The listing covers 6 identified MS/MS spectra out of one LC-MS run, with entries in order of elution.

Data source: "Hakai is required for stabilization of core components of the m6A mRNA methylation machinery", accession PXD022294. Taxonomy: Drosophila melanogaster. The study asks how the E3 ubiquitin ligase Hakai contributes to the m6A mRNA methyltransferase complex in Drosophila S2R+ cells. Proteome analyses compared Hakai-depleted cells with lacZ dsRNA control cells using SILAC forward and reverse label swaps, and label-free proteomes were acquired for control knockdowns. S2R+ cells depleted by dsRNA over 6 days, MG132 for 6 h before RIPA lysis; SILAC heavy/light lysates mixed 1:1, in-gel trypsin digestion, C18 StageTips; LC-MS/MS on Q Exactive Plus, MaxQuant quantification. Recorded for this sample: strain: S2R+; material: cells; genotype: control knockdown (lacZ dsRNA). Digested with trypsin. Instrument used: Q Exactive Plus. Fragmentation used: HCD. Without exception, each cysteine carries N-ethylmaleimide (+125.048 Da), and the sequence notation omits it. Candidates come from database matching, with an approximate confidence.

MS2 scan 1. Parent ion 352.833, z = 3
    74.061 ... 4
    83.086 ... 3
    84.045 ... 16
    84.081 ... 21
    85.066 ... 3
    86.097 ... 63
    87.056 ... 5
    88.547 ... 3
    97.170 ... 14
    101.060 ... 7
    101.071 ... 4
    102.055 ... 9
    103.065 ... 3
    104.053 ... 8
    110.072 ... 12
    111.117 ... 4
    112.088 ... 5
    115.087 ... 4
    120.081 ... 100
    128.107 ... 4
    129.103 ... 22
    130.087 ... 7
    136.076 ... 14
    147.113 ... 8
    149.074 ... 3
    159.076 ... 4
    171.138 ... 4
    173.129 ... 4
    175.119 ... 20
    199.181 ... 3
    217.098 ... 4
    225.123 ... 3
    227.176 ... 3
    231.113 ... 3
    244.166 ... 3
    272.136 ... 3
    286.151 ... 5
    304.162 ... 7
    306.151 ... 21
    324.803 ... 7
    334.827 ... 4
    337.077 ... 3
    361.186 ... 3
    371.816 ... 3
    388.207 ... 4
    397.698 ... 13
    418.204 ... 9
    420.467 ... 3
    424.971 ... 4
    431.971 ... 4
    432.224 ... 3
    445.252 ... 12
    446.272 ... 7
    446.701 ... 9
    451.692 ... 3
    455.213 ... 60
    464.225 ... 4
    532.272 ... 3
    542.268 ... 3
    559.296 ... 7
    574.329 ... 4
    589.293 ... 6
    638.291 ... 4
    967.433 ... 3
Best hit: FDRGYNER
Est. probability: 0.99
Other candidates: -
Mods: none
Measured neutral mass: 1055.477 Da
Peak annotations:
84.045,immonium E-H2O
87.056,immonium N
102.055,immonium E
112.088,immonium R-NH3
120.081,immonium F
136.076,immonium Y
175.119,y1
286.151,y2-H2O
304.162,y2
397.698,y6^2
418.204,y3
446.701,y7-NH3^2
455.213,y7^2
638.291,y5

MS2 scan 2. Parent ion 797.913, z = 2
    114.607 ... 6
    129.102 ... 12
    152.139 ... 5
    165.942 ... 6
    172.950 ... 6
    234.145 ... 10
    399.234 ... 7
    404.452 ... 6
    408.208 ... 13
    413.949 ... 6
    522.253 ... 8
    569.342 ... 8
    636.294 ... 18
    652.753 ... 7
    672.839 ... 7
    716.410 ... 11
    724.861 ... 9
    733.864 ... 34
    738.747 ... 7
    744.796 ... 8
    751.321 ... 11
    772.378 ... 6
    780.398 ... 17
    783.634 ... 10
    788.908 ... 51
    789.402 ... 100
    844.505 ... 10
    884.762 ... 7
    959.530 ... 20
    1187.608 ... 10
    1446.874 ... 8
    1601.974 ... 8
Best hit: RLEVAFKDNNSSSK
Est. probability: 0.99
Other candidates: -
Mods: none
Measured neutral mass: 1593.811 Da
Peak annotations:
129.102,y1-H2O
234.145,y2
399.234,b3
408.208,y4
522.253,y5
569.342,b5
636.294,y6
716.410,b6
724.861,b13^2
751.321,y7
788.908,prec-H2O^2
789.402,prec-NH3^2
844.505,b7
959.530,b8
1187.608,b10

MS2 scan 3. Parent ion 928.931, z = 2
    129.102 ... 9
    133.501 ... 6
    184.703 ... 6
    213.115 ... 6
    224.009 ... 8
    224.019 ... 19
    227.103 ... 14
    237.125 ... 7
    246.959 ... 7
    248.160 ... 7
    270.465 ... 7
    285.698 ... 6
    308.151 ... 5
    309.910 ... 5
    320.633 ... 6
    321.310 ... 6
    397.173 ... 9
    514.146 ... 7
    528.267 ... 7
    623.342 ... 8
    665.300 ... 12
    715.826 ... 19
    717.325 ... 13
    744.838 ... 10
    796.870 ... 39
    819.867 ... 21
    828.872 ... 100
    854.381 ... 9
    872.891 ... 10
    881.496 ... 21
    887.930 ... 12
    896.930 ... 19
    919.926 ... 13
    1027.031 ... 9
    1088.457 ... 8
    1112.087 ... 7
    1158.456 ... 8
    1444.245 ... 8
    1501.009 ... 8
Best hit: ISPETLQSM[Oxidation]HGCSPTK
Est. probability: 0.90
Other candidates: -
Mods: oxidation on M9
Measured neutral mass: 1855.847 Da
Peak annotations:
129.102,y1-H2O
227.103,internal PE
248.160,y2
528.267,b5
623.342,b6-H2O
665.300,y11^2
715.826,y12^2
717.325,y6
796.870,y14-CH4SO^2
819.867,y14-H2O^2
828.872,y14^2
854.381,y7
896.930,prec-CH4SO^2
919.926,prec-H2O^2
1088.457,y9

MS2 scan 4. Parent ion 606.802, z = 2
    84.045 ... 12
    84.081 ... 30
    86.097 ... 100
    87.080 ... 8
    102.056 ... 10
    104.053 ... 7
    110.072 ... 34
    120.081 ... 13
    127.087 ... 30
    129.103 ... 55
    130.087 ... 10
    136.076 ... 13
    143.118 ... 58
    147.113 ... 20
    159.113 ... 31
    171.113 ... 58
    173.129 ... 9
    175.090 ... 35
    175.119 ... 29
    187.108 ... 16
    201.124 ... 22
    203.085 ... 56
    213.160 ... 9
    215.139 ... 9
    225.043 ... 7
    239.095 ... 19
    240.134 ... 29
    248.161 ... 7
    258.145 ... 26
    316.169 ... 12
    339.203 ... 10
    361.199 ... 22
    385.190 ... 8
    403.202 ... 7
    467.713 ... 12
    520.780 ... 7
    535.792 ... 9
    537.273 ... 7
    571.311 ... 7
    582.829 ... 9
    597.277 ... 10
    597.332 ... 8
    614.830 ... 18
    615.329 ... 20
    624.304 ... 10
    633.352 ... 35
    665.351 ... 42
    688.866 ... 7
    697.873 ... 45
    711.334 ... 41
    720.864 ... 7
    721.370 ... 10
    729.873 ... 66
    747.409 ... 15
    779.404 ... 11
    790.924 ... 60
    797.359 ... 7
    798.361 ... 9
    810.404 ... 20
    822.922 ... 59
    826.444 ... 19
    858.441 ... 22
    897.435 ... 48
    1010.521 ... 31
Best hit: AMLSVSSGTMTK
Est. probability: 0.99
Other candidates: -
Mods: none
Measured neutral mass: 1211.589 Da
Peak annotations:
84.081,immonium K-NH3
86.097,immonium L/I
104.053,immonium M
129.103,y1-H2O
130.087,y1-NH3
147.113,y1
175.090,a2
203.085,b2
248.161,y2
316.169,b3
385.190,b4-H2O
403.202,b4
537.273,y5
624.304,y6
711.334,y7
810.404,y8
897.435,y9
1010.521,y10

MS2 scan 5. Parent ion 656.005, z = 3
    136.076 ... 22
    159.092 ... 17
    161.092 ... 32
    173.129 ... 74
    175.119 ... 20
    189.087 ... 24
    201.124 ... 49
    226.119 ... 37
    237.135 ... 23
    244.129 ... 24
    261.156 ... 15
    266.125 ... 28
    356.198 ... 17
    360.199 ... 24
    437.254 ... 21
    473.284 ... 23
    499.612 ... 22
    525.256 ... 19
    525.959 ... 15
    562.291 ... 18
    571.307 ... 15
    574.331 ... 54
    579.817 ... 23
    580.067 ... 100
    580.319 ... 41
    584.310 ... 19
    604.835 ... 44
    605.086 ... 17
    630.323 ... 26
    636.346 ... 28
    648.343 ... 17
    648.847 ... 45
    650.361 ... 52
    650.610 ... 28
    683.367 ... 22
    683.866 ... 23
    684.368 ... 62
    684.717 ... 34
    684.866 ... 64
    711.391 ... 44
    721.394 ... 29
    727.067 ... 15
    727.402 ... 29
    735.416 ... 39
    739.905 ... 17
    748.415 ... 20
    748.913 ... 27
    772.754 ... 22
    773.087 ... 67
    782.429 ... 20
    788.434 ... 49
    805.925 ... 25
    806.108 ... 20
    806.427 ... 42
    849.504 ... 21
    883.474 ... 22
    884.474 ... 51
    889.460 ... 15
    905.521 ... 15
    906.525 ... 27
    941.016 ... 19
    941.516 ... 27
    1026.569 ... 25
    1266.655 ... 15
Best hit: TSSDPIVMEQNKVYLNK
Est. probability: 0.90
Other candidates: -
Mods: none
Measured neutral mass: 1964.993 Da
Peak annotations:
136.076,immonium Y
161.092,a2
189.087,b2
244.129,y2-NH3
261.156,y2
683.367,y11^2
683.866,y11^2 isotope
739.905,y12^2
788.434,y13^2
889.460,y15^2
1266.655,y10

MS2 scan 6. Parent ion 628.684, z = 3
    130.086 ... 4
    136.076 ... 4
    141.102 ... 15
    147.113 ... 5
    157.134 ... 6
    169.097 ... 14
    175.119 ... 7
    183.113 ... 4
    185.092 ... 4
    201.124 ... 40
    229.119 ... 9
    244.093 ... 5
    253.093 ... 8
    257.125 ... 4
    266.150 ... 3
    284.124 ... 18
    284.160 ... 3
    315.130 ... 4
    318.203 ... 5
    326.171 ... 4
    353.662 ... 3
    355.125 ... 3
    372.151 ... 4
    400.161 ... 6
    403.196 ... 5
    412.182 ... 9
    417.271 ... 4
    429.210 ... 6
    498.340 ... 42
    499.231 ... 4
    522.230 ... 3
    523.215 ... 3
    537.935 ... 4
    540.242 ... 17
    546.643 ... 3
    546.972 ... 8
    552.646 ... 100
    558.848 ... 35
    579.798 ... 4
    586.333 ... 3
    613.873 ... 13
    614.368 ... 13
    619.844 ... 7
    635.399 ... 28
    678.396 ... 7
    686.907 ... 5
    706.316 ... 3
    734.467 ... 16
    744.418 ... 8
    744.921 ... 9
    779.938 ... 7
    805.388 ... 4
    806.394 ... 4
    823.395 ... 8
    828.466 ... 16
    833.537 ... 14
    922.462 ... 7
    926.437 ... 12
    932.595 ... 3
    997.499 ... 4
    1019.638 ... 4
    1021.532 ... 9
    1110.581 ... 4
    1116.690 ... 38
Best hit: DLPADQQPSVVVHPILR
Est. probability: 0.99
Other candidates: -
Mods: none
Measured neutral mass: 1883.030 Da
Peak annotations:
141.102,internal PA-CO
169.097,internal PA
175.119,y1
185.092,internal PS
201.124,a2
229.119,b2
244.093,internal DQ
257.125,internal QQ
266.150,internal PSV-H2O
284.124,internal PAD
284.160,internal PSV
315.130,internal ADQ
318.203,y5^2
326.171,b3
372.151,internal DQQ
412.182,internal PADQ
417.271,y7^2
498.340,y4
540.242,internal PADQQ
552.646,y15^3
558.848,y10^2
613.873,y11-H2O^2
614.368,y11-NH3^2
635.399,y5
678.396,y12-NH3^2
686.907,y12^2
734.467,y6
744.418,y13^2
744.921,y13^2 isotope
779.938,y14^2
828.466,y15^2
833.537,y7
1019.638,y9
1116.690,y10